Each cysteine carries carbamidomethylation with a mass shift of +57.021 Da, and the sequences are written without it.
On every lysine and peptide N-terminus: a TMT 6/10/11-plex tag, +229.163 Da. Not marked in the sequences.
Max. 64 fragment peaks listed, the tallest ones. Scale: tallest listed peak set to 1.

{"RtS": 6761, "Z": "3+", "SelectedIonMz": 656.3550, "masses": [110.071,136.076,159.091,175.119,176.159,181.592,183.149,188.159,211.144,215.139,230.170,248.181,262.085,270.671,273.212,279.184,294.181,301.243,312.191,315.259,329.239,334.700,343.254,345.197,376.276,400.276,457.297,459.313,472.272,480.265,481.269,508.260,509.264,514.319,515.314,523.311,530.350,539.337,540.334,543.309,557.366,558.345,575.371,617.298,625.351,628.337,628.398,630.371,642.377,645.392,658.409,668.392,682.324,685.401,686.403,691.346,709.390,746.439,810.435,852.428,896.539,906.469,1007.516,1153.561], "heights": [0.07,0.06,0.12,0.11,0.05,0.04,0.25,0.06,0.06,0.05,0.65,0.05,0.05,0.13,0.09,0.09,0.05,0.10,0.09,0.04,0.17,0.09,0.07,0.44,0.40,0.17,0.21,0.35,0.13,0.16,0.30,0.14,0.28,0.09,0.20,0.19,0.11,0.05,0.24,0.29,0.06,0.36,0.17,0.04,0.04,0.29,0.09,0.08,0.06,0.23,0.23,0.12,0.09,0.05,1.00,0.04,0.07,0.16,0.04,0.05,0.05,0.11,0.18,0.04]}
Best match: VAGTQPITCTWM[Oxidation]K
Probability: 99%
Modifications: oxidation on M12
Calculated mass: 1966.0422 Da
Intensity explained: 54%
Backbone bonds with an ion: 10 of 12
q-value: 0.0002
Measured neutral mass: 1966.043 Da
Residues the ladder does not order: P6-I7, T8-C9
Labelled peaks:
Imm-W	159.091
intact tag	230.170
internal PIT-H2O	294.181
a1	301.243
internal PIT	312.191
b1	329.239
y1	376.276
b2	400.276
b3	457.297
y2-CH4SO	459.313
y2	523.311
a4	530.350
b4-H2O	540.334
b4	558.345
y3-CH4SO	645.392
a5	658.409
b5-H2O	668.392
b5	686.403
y3	709.390
y4-CH4SO	746.439
y4	810.435
b7	896.539
y5-CH4SO	906.469
y6-CH4SO	1007.516

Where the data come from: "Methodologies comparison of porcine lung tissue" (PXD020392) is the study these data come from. Sampled organism(s): Sus scrofa domesticus. Recorded for this sample: material: lung tissue; tmt mix: control and hydrogen sulfide inhalation lung samples; fraction: fraction 4. Digestion protease: trypsin. The spectra come from Orbitrap Fusion Lumos, and fragmentation was by HCD.